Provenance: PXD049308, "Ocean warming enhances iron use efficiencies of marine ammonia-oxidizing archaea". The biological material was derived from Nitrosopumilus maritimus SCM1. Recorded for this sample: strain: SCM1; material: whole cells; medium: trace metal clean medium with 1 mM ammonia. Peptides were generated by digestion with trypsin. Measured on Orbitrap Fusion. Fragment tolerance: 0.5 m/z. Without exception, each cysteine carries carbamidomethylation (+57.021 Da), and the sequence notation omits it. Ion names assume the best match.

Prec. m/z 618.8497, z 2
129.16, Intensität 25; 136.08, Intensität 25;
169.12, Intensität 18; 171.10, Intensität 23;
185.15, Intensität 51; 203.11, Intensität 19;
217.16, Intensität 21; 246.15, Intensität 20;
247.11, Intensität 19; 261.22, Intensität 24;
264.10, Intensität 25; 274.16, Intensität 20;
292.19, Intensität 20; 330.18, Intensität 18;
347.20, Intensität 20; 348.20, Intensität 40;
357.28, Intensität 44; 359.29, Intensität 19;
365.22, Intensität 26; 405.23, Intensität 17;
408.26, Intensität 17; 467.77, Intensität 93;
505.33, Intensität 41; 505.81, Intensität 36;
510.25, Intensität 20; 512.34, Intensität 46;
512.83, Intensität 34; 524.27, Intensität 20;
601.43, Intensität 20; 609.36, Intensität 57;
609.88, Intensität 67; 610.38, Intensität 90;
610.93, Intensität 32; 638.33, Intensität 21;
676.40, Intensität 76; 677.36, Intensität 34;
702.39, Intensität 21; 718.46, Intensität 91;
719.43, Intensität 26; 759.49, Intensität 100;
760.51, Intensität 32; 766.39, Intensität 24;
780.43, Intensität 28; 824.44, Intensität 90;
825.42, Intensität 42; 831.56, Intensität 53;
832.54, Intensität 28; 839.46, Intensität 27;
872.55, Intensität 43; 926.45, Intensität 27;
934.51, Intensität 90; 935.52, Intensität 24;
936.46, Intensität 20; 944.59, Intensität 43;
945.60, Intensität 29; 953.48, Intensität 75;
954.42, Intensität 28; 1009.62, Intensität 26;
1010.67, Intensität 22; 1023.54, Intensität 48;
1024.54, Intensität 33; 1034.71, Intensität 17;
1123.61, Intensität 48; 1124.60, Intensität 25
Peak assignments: 347.20 = b3-H2O, 348.20 = b3-NH3, 365.22 = b3, 505.33 = y9++, 609.88 = precursor-H2O++, 702.39 = y6, 759.49 = y7, 760.51 = y7 iso1, 872.55 = y8, 1009.62 = y9
Proposed peptides:
- QVHIGPVLMSR (0.99)
Modified residues: none
Chemical formula: C54H93N17O14S
Precursor mass error: +3.2 ppm
Bond coverage: 4 of 10
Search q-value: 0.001
From protein: Propanoyl-CoA C-acyltransferase (Nmar_1631, A9A649)
Location: 61-71
Organism: Nitrosopumilus maritimus
Neutral mass: 1235.685 Da